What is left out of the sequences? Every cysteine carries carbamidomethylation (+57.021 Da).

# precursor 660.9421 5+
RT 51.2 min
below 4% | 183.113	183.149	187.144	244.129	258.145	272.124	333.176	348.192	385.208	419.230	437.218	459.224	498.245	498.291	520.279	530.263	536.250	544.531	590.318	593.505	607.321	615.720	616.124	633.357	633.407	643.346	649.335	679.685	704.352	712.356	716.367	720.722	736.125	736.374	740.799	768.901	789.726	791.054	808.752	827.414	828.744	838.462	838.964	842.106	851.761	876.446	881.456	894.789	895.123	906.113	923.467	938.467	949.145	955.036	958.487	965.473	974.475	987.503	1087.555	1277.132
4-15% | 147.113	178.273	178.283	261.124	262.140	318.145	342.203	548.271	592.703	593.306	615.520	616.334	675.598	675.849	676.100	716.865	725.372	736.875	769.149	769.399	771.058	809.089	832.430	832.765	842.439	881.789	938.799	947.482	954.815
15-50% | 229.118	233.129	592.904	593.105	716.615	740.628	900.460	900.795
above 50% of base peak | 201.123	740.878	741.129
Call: DLLPYGFAIHHAGMTRVDRTLVEDLFADK 99%
Theoretical neutral mass: 3299.6761 Da
Precursor error: -0.6 ppm
Share of listed intensity explained: 38%
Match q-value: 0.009
Stretches of unproven order: D1-L2, A12-F26
Matched peaks:
* 147.11 = y(1)
* 201.12 = a(2)
* 229.12 = b(2)
* 244.13 = y(2)-H2O
* 262.14 = y(2)
* 318.15 = int PYG
* 333.18 = y(3)
* 342.20 = b(3)
* 536.25 = int PYGFA
* 592.70 = y(26)^5
* 592.90 = y(26)^5 M+1
* 593.11 = y(26)^5 M+2
* 593.31 = y(26)^5 M+3
* 649.34 = int PYGFAI
* 679.69 = y(18)+++
* 725.37 = y(19)+++
* 771.06 = y(20)+++
* 808.75 = y(21)+++
* 809.09 = y(21)+++ M+1
* 832.43 = y(22)+++
* 832.77 = y(22)+++ M+1
* 881.46 = y(23)+++
* 881.79 = y(23)+++ M+1
* 900.46 = y(24)+++
* 900.80 = y(24)+++ M+1
* 954.82 = y(25)+++
* 1087.56 = y(19)++

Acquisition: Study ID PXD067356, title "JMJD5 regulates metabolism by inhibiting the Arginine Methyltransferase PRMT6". Species listed for the study: Homo sapiens and Mus musculus. Experimental condition: genotype: JMJD5 wild type. Enzymatic digestion was performed using trypsin. MS2 spectra: HCD, acquired on Orbitrap Fusion Lumos.